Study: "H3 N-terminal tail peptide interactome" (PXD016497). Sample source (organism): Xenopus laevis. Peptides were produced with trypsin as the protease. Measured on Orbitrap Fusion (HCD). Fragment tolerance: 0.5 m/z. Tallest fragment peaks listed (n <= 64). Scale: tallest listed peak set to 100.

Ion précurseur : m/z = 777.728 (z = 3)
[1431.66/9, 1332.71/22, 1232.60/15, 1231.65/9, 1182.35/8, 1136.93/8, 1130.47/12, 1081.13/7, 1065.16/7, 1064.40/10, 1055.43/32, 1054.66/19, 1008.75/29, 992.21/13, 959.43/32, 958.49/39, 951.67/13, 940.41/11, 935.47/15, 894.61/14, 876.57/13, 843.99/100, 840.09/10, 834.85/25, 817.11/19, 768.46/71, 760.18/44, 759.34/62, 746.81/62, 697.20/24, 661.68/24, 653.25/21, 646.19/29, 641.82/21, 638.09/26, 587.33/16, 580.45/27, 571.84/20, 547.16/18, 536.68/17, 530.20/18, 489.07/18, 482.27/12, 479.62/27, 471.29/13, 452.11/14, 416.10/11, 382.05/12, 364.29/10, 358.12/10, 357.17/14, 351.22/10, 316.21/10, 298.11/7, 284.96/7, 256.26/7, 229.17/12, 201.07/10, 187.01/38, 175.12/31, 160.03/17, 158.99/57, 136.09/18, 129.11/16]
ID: SVENNTPASVTTGDPETDKKIK - 99%
PTMs: none | Matched intensity: 28% | Backbone bonds with an ion: 10 of 21 | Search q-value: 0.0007 | Protein's organism: Xenopus laevis | Neutral mass: 2330.162 Da | Order taken from the database: S1-V2, P7-S9, G13-D14, P15-K22
Peak labels:
y_16++: 843.99
a_2: 158.99
y_8: 958.49
b_2: 187.01
y_19++: 1008.75
y_12: 1332.71
y_1-H2O: 129.11
y_17++: 894.61
y_18++: 951.67
y_10: 1130.47
y_8-H2O: 940.41
b_3 or y_5++: 316.21
y_11: 1231.65
y_13: 1431.66
b_3-H2O: 298.11